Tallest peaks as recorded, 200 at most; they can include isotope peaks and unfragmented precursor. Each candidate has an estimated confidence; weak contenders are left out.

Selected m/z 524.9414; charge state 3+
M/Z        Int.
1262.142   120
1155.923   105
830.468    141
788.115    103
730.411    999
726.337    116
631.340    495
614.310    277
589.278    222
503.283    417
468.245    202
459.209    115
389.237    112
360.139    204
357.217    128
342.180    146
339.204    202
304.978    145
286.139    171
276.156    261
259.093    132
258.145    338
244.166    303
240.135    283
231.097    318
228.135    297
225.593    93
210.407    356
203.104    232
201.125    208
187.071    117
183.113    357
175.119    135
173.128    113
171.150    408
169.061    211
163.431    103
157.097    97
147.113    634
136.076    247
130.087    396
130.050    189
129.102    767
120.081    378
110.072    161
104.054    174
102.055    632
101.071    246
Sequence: EGVVTEEVVQNIEK
Estimated confidence: secure, 99%
Modified residues: none; Calculated mass: 1571.8043 Da; Precursor mass error: -1.2 ppm; Matched intensity: 68%; Bonds covered: 8 of 13; Protein: 2-oxoglutarate dehydrogenase E1 component (odhA, P23129); Protein positions: 499-512; Taxon: Bacillus subtilis
Interpreted peaks: {"101.071": "immonium Q", "102.055": "a1", "129.102": "y1-H2O", "130.087": "y1-NH3", "147.113": "y1", "157.097": "internal GV", "169.061": "b2-H2O", "173.128": "internal VT-CO", "183.113": "internal VT-H2O", "187.071": "b2", "201.125": "internal VT", "203.104": "internal TE-CO", "228.135": "internal VQ", "231.097": "internal TE", "258.145": "a3", "259.093": "internal EE", "276.156": "y2", "286.139": "b3", "342.180": "internal VQN", "360.139": "internal TEE", "389.237": "y3", "459.209": "internal VTEE", "468.245": "b5-H2O", "503.283": "y4", "614.310": "y5-NH3", "631.340": "y5", "726.337": "b7-H2O", "730.411": "y6"}

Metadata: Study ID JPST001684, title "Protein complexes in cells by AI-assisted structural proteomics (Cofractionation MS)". Origin (species): Bacillus subtilis subsp. subtilis str. 168. Experimental condition: strain: 168. Protease used: trypsin. Mass spectrometer: Q Exactive.